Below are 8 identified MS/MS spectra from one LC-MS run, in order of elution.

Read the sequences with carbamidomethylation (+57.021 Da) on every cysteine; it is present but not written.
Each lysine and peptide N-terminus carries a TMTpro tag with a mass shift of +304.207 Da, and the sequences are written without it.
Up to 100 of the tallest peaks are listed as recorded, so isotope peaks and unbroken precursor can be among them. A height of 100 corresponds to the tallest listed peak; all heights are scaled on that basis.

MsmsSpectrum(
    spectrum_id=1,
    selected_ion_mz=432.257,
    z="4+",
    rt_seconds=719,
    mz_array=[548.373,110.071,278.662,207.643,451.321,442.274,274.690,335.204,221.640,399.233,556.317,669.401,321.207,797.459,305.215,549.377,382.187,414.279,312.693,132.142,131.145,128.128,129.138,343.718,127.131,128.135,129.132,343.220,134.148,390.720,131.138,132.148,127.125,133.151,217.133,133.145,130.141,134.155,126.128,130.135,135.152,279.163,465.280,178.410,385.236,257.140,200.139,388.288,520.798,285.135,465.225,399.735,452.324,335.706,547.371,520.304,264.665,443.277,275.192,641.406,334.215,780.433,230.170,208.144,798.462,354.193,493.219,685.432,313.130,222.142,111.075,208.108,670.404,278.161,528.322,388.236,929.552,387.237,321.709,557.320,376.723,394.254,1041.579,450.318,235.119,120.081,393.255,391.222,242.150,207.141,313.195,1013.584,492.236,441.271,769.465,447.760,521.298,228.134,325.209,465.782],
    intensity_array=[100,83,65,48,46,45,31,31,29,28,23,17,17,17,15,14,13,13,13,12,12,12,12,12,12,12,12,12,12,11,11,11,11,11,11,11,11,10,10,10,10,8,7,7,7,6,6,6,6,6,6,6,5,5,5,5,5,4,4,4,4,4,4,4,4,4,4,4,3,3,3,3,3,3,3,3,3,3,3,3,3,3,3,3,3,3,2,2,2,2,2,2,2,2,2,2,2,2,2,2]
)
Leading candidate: HNLQPFHPK
Probability: 0.99
Modified residues: only the fixed ones
Chemical formula: C68[13C]14H126N18[15N]4O18
Order not shown by the fragments: none
Explained peaks: imm H at 110.071, imm H isotope at 111.075, imm F at 120.081, reporter ion at 126.128, reporter ion at 127.125, reporter ion at 127.131, reporter ion at 128.128, reporter ion at 128.135, reporter ion at 129.132, reporter ion at 129.138, reporter ion at 130.135, reporter ion at 130.141, reporter ion at 131.138, reporter ion at 131.145, reporter ion at 132.142, reporter ion at 132.148, reporter ion at 133.145, reporter ion at 133.151, reporter ion at 134.148, reporter ion at 134.155, reporter ion at 135.152, int NL-CO at 200.139, b_1 2+ at 221.640, b_1 2+ isotope at 222.142, int NL at 228.134, int HP at 235.119, int LQ at 242.150, int FH-CO at 257.140, y_2 2+ at 274.690, y_2 2+ isotope at 275.192, b_2 2+ at 278.662, b_2 2+ isotope at 279.163, int FH at 285.135, tag ion at 305.215, b_3 2+ at 335.204, b_3 2+ isotope at 335.706, y_3 2+ at 343.220, int PFH at 382.187, b_4-NH3 2+ at 390.720, b_4-NH3 2+ isotope at 391.222, b_4 2+ at 399.233, b_4 2+ isotope at 399.735, a_1 at 414.279, b_1 at 442.274, b_1 isotope at 443.277, b_5 2+ at 447.760, y_1 at 451.321, y_1 isotope at 452.324, y_5 2+ at 465.280, y_5 2+ isotope at 465.782, y_6-NH3 2+ at 520.798, y_6-NH3 2+ isotope at 521.298, a_2 at 528.322, y_2 at 548.373, y_2 isotope at 549.377, b_2 at 556.317, b_2 isotope at 557.320, a_3 at 641.406, b_3 at 669.401, b_3 isotope at 670.404, y_3 at 685.432, a_4 at 769.465, b_4-NH3 at 780.433, b_4 at 797.459, b_4 isotope at 798.462, y_5 at 929.552, a_6 at 1013.584, b_6 at 1041.579

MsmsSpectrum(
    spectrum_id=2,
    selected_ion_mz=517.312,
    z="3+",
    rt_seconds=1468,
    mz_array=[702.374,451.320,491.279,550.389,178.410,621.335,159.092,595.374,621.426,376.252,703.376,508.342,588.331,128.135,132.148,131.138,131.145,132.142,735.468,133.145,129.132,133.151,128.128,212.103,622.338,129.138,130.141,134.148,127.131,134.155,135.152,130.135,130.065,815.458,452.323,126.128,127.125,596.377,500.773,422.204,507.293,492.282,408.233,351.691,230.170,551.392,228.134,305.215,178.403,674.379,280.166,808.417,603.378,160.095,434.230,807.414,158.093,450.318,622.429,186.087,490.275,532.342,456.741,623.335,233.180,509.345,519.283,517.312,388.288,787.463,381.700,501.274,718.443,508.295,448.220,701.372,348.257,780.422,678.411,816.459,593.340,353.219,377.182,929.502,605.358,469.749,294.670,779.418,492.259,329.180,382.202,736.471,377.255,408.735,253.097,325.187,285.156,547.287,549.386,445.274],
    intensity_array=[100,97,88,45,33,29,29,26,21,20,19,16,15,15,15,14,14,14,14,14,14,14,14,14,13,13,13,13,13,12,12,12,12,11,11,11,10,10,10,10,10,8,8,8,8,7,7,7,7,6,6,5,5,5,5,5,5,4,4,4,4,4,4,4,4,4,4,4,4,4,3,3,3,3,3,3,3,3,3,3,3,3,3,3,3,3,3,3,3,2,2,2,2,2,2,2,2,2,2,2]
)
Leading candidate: ADPNLNAVK
Probability: 0.99
Modified residues: only the fixed ones
Chemical formula: C56[13C]14H118N14[15N]4O20
Order not shown by the fragments: none
Explained peaks: reporter ion at 126.128, reporter ion at 127.125, reporter ion at 127.131, reporter ion at 128.128, reporter ion at 128.135, reporter ion at 129.132, reporter ion at 129.138, reporter ion at 130.135, reporter ion at 130.141, reporter ion at 131.138, reporter ion at 131.145, reporter ion at 132.142, reporter ion at 132.148, reporter ion at 133.145, reporter ion at 133.151, reporter ion at 134.148, reporter ion at 134.155, reporter ion at 135.152, int NA-CO at 158.093, int NA at 186.087, int PN at 212.103, int NL at 228.134, int NAV at 285.156, tag ion at 305.215, int PNL at 325.187, a_1 at 348.257, b_1 at 376.252, b_1 isotope at 377.255, y_1 at 451.320, y_1 isotope at 452.323, b_2 at 491.279, b_2 isotope at 492.282, precursor 3+ at 517.312, y_2 at 550.389, y_2 isotope at 551.392, b_3 at 588.331, y_3 at 621.426, y_3 isotope at 622.429, a_4 at 674.379, b_4 at 702.374, b_4 isotope at 703.376, y_4-NH3 at 718.443, y_4 at 735.468, y_4 isotope at 736.471, a_5 at 787.463, b_5 at 815.458, b_5 isotope at 816.459, b_6 at 929.502

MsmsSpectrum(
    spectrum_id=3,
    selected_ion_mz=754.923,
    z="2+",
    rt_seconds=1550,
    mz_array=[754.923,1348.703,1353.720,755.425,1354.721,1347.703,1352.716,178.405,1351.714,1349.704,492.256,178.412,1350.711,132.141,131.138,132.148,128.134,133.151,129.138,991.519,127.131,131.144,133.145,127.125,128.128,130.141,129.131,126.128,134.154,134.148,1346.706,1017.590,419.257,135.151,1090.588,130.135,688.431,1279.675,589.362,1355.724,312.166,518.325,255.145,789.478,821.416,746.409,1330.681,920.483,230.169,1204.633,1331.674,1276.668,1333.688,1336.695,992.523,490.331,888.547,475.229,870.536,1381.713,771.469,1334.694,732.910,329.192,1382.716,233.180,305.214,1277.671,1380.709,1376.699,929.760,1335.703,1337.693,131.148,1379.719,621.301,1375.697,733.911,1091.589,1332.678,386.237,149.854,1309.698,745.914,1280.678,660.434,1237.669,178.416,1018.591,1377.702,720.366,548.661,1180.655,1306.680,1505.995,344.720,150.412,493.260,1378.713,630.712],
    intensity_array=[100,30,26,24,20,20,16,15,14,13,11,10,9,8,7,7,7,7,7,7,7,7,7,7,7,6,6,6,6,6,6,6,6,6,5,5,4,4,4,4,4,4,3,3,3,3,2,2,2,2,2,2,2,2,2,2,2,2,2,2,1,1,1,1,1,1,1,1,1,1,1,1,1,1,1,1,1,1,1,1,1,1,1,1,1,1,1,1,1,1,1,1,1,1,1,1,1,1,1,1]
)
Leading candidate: NVAVTVEYGPR
Probability: 0.99
Modified residues: only the fixed ones
Chemical formula: C61[13C]7H110N16[15N]2O20
Order not shown by the fragments: P10-R11
Explained peaks: reporter ion at 126.128, reporter ion at 127.125, reporter ion at 127.131, reporter ion at 128.128, reporter ion at 128.134, reporter ion at 129.131, reporter ion at 129.138, reporter ion at 130.135, reporter ion at 130.141, reporter ion at 131.138, reporter ion at 131.144, reporter ion at 131.148, reporter ion at 132.141, reporter ion at 132.148, reporter ion at 133.145, reporter ion at 133.151, reporter ion at 134.148, reporter ion at 134.154, reporter ion at 135.151, y_2-NH3 at 255.145, tag ion at 305.214, y_3-NH3 at 312.166, y_3 at 329.192, b_1 at 419.257, y_4-NH3 at 475.229, a_2 at 490.331, y_4 at 492.256, y_4 isotope at 493.260, b_2 at 518.325, b_3 at 589.362, y_5 at 621.301, a_4 at 660.434, b_4 at 688.431, y_6 at 720.366, precursor-H2O 2+ at 745.914, precursor-NH3 2+ at 746.409, precursor 2+ at 754.923, precursor 2+ isotope at 755.425, b_5-H2O at 771.469, b_5 at 789.478, y_7 at 821.416, b_6-H2O at 870.536, b_6 at 888.547, y_8 at 920.483, y_9 at 991.519, y_9 isotope at 992.523, b_7 at 1017.590, b_7 isotope at 1018.591, y_10 at 1090.588, y_10 isotope at 1091.589, b_8 at 1180.655, b_9 at 1237.669

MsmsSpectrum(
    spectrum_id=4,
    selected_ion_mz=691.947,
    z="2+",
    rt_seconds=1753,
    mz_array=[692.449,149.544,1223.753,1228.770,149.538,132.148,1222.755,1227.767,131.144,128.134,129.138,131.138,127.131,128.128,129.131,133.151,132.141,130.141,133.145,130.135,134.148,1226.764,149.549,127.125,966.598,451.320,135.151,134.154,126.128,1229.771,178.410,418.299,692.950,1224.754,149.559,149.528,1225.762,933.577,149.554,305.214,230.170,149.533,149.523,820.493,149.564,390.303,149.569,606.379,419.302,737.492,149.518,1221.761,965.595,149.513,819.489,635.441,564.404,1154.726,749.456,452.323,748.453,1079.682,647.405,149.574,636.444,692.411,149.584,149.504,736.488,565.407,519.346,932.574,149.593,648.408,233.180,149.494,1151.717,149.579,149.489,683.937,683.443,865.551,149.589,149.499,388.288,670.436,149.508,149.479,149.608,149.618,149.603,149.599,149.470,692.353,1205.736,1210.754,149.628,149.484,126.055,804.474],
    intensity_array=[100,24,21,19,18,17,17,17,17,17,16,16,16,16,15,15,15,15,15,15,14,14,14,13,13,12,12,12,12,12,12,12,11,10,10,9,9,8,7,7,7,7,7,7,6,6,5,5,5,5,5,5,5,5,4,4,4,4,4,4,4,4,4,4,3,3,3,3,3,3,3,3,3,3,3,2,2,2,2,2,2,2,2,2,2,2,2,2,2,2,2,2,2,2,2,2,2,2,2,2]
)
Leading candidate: ITQTALK
Probability: 0.99
Modified residues: only the fixed ones
Chemical formula: C50[13C]14H113N11[15N]4O17
Order not shown by the fragments: none
Explained peaks: reporter ion at 126.128, reporter ion at 127.125, reporter ion at 127.131, reporter ion at 128.128, reporter ion at 128.134, reporter ion at 129.131, reporter ion at 129.138, reporter ion at 130.135, reporter ion at 130.141, reporter ion at 131.138, reporter ion at 131.144, reporter ion at 132.141, reporter ion at 132.148, reporter ion at 133.145, reporter ion at 133.151, reporter ion at 134.148, reporter ion at 134.154, reporter ion at 135.151, tag ion at 305.214, a_1 at 390.303, b_1 at 418.299, b_1 isotope at 419.302, y_1 at 451.320, y_1 isotope at 452.323, b_2 at 519.346, y_2 at 564.404, y_2 isotope at 565.407, y_3 at 635.441, y_3 isotope at 636.444, b_3 at 647.405, b_3 isotope at 648.408, y_4 at 736.488, b_4 at 748.453, b_5 at 819.489, b_6 at 932.574, y_6 at 965.595

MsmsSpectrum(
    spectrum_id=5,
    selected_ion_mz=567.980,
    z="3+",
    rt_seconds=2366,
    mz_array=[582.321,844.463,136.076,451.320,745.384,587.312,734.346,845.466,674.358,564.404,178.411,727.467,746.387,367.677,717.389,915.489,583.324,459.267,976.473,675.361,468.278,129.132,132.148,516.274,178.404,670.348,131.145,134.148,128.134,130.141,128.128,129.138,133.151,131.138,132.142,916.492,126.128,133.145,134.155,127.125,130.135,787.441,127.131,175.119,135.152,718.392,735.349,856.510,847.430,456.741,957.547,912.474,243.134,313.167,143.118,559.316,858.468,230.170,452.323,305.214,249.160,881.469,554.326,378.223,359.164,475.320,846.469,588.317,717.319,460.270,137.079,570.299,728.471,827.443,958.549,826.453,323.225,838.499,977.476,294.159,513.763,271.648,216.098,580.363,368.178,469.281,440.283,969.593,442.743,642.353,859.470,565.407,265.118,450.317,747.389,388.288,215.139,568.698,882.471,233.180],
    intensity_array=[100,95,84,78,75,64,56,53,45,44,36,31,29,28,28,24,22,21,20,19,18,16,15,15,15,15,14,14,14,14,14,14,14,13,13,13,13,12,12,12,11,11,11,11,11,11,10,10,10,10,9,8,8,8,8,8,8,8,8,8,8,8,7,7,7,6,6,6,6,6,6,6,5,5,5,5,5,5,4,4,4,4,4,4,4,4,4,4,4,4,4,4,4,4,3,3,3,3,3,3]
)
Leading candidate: YNYIGLSQGNLR
Probability: 0.99
Modified residues: only the fixed ones
Chemical formula: C70[13C]7H121N19[15N]2O22
Order not shown by the fragments: S7-Q8, G9-L11
Explained peaks: reporter ion at 126.128, reporter ion at 127.125, reporter ion at 127.131, reporter ion at 128.128, reporter ion at 128.134, reporter ion at 129.132, reporter ion at 129.138, reporter ion at 130.135, reporter ion at 130.141, reporter ion at 131.138, reporter ion at 131.145, reporter ion at 132.142, reporter ion at 132.148, reporter ion at 133.145, reporter ion at 133.151, reporter ion at 134.148, reporter ion at 134.155, reporter ion at 135.152, imm Y at 136.076, imm Y isotope at 137.079, y_1 at 175.119, int SQ at 216.098, tag ion at 305.214, a_1 at 440.283, y_4 at 459.267, y_4 isotope at 460.270, b_1 at 468.278, b_1 isotope at 469.281, a_2 at 554.326, y_5-NH3 at 570.299, b_2 at 582.321, b_2 isotope at 583.324, y_6 at 674.358, y_6 isotope at 675.361, a_3 at 717.389, a_3 isotope at 718.392, b_3 at 745.384, b_3 isotope at 746.387, b_3 2nd isotope at 747.389, y_7 at 787.441, y_8-H2O at 826.453, y_8-NH3 at 827.443, y_8 at 844.463, y_8 isotope at 845.466, y_8 2nd isotope at 846.469, b_4 at 858.468, b_4 isotope at 859.470, b_5 at 915.489, b_5 isotope at 916.492, y_9 at 957.547, y_9 isotope at 958.549

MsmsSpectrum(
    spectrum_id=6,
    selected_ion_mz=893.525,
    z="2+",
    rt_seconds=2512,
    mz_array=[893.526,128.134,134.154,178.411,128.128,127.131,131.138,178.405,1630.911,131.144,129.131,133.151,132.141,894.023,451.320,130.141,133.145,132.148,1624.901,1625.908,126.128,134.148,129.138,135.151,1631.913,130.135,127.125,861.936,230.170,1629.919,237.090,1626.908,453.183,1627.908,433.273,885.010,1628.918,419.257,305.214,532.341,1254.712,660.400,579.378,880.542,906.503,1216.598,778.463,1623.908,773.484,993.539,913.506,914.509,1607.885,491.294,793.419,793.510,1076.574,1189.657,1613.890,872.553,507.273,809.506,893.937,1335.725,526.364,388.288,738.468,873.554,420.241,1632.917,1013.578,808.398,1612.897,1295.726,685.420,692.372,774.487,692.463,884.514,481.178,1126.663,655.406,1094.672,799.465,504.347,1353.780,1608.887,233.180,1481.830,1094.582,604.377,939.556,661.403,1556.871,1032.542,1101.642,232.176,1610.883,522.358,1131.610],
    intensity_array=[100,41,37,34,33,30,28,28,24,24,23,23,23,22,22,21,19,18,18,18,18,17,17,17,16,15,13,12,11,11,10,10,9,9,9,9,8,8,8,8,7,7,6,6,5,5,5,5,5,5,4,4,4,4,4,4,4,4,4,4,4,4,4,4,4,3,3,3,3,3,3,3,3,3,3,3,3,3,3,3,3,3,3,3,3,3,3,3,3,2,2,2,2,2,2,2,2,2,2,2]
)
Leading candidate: NICTLSTIQK
Probability: 0.99
Modified residues: only the fixed ones
Chemical formula: C65[13C]14H138N16[15N]4O23S
Order not shown by the fragments: none
Explained peaks: reporter ion at 126.128, reporter ion at 127.125, reporter ion at 127.131, reporter ion at 128.128, reporter ion at 128.134, reporter ion at 129.131, reporter ion at 129.138, reporter ion at 130.135, reporter ion at 130.141, reporter ion at 131.138, reporter ion at 131.144, reporter ion at 132.141, reporter ion at 132.148, reporter ion at 133.145, reporter ion at 133.151, reporter ion at 134.148, reporter ion at 134.154, reporter ion at 135.151, tag ion at 305.214, b_1 at 419.257, y_1 at 451.320, a_2 at 504.347, b_2 at 532.341, y_2 at 579.378, b_3 at 692.372, y_3 at 692.463, b_4 at 793.419, y_4 at 793.510, y_5 at 880.542, precursor-H2O 2+ at 884.514, precursor-NH3 2+ at 885.010, precursor 2+ at 893.526, precursor 2+ isotope at 894.023, b_5 at 906.503, b_6 at 993.539, b_7-H2O at 1076.574, b_7 at 1094.582, y_7 at 1094.672, b_8-H2O at 1189.657, y_8 at 1254.712, b_9 at 1335.725

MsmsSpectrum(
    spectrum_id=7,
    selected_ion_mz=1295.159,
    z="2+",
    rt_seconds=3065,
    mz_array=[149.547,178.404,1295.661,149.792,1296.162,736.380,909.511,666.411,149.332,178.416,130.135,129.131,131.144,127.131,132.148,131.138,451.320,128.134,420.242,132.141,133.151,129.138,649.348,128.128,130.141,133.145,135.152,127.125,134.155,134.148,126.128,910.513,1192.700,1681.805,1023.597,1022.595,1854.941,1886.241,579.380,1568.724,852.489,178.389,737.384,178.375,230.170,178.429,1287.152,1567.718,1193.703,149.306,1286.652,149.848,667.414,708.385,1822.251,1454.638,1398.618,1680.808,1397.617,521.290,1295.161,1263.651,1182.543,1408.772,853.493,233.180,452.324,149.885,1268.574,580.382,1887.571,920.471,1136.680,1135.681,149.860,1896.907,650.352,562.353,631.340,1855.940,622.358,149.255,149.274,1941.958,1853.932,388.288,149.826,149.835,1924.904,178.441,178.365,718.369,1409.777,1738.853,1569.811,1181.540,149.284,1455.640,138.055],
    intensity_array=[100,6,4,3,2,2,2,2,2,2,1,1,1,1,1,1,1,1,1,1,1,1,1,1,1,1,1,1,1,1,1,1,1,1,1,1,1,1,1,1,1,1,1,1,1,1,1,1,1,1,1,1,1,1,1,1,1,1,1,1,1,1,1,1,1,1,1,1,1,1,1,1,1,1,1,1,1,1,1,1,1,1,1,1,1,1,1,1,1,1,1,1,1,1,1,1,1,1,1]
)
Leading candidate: DTQSPSTCSEGLLGWSQK
Probability: 0.90
Modified residues: only the fixed ones
Chemical formula: C98[13C]14H179N25[15N]4O38S
Order not shown by the fragments: P5-S6, T7-C8
Explained peaks: reporter ion at 126.128, reporter ion at 127.125, reporter ion at 127.131, reporter ion at 128.128, reporter ion at 128.134, reporter ion at 129.131, reporter ion at 129.138, reporter ion at 130.135, reporter ion at 130.141, reporter ion at 131.138, reporter ion at 131.144, reporter ion at 132.141, reporter ion at 132.148, reporter ion at 133.145, reporter ion at 133.151, reporter ion at 134.148, reporter ion at 134.155, reporter ion at 135.152, b_1 at 420.242, y_1 at 451.320, y_1 isotope at 452.324, b_2 at 521.290, y_2-NH3 at 562.353, y_2 at 579.380, y_2 isotope at 580.382, b_3-H2O at 631.340, b_3 at 649.348, b_3 isotope at 650.352, y_3 at 666.411, y_3 isotope at 667.414, a_4 at 708.385, b_4-H2O at 718.369, b_4 at 736.380, b_4 isotope at 737.384, y_4 at 852.489, y_4 isotope at 853.493, y_5 at 909.511, y_5 isotope at 910.513, b_6 at 920.471, y_6 at 1022.595, y_6 isotope at 1023.597, y_7 at 1135.681, y_7 isotope at 1136.680, b_8 at 1181.540, y_8 at 1192.700, y_8 isotope at 1193.703, b_9 at 1268.574, precursor-NH3 2+ at 1286.652, precursor-NH3 2+ isotope at 1287.152, precursor 2+ at 1295.161, b_10 at 1397.617, b_10 isotope at 1398.618, y_10 at 1408.772, y_10 isotope at 1409.777, b_11 at 1454.638, b_11 isotope at 1455.640, b_12 at 1567.718, b_12 isotope at 1568.724, b_13 at 1680.808, y_14 at 1853.932

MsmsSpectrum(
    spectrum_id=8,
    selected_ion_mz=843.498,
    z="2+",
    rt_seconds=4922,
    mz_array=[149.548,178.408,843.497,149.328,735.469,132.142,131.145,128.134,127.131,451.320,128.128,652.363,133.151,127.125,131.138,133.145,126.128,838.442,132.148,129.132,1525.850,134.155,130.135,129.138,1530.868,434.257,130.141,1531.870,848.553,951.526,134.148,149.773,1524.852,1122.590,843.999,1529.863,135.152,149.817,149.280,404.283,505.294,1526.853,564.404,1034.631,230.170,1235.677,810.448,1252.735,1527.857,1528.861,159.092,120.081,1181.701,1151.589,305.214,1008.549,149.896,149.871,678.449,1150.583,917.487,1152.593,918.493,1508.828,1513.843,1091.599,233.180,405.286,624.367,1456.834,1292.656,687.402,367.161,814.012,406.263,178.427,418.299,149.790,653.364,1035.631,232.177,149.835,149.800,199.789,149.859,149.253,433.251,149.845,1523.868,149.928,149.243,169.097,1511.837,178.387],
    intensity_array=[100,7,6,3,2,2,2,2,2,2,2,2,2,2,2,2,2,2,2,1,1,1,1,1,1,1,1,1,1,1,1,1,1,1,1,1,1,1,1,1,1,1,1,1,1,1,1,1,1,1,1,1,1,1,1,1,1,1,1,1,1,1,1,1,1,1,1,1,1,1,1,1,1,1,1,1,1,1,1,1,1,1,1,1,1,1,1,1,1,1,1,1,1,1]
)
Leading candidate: EAFWLGNLK
Probability: 0.90
Modified residues: only the fixed ones
Chemical formula: C68[13C]14H126N14[15N]4O19
Order not shown by the fragments: none
Explained peaks: imm F at 120.081, reporter ion at 126.128, reporter ion at 127.125, reporter ion at 127.131, reporter ion at 128.128, reporter ion at 128.134, reporter ion at 129.132, reporter ion at 129.138, reporter ion at 130.135, reporter ion at 130.141, reporter ion at 131.138, reporter ion at 131.145, reporter ion at 132.142, reporter ion at 132.148, reporter ion at 133.145, reporter ion at 133.151, reporter ion at 134.148, reporter ion at 134.155, reporter ion at 135.152, imm W at 159.092, tag ion at 305.214, a_1 at 406.263, b_1 at 434.257, y_1 at 451.320, b_2 at 505.294, y_2 at 564.404, a_3 at 624.367, b_3 at 652.363, b_3 isotope at 653.364, y_3 at 678.449, y_4 at 735.469, a_4 at 810.448, b_4 at 838.442, precursor 2+ at 843.497, precursor 2+ isotope at 843.999, y_5 at 848.553, b_5 at 951.526, b_6 at 1008.549, y_6 at 1034.631, y_6 isotope at 1035.631, b_7 at 1122.590, y_7 at 1181.701, b_8 at 1235.677, y_8 at 1252.735

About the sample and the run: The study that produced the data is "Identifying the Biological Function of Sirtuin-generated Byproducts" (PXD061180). The sample was sourced from Homo sapiens. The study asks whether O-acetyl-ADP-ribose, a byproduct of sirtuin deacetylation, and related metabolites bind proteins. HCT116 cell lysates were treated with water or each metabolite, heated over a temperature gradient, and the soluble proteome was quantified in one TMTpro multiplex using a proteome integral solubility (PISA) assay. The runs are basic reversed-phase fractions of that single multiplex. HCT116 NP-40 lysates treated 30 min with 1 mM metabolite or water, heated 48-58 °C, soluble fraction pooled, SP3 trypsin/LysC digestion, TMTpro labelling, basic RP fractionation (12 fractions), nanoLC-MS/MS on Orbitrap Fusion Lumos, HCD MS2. Sample conditions: strain: HCT116; material: cell lysate; extract: soluble fraction after 48-58 °C heat gradient; multiplexed treatments: water control, O-acetyl-ADP-ribose, ADP-ribose, nicotinamide, NAD, AMP (1 mM each). For digestion, trypsin was used. Recorded with HCD fragmentation (instrument: Orbitrap Fusion Lumos).